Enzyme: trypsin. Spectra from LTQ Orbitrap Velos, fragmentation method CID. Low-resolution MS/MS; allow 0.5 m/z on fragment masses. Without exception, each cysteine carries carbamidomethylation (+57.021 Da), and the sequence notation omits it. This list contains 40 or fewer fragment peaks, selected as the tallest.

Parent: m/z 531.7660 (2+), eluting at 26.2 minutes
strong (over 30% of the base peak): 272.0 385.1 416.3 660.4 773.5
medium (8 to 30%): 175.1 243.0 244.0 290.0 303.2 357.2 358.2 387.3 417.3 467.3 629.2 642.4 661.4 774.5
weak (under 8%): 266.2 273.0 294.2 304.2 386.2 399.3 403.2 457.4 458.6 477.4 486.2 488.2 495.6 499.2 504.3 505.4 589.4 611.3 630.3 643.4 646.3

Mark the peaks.
* 660.4 = y5
* 416.3 = y3
* 773.5 = y6
* 385.1 = b3-H2O
* 272.0 = b2-H2O
* 467.3 = y7++
* 661.4 = y5 13C
* 303.2 = y2
* 387.3 = y6++
* 629.2 = b5-H2O
* 175.1 = y1
* 417.3 = y3 13C
* 774.5 = y6 13C
* 642.4 = y5-H2O
* 290.0 = b2
* 630.3 = b5-H2O 13C
* 399.3 = y3-NH3
* 403.2 = b3
* 266.2 = y4++

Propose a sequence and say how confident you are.
ECIEDIKR (99%)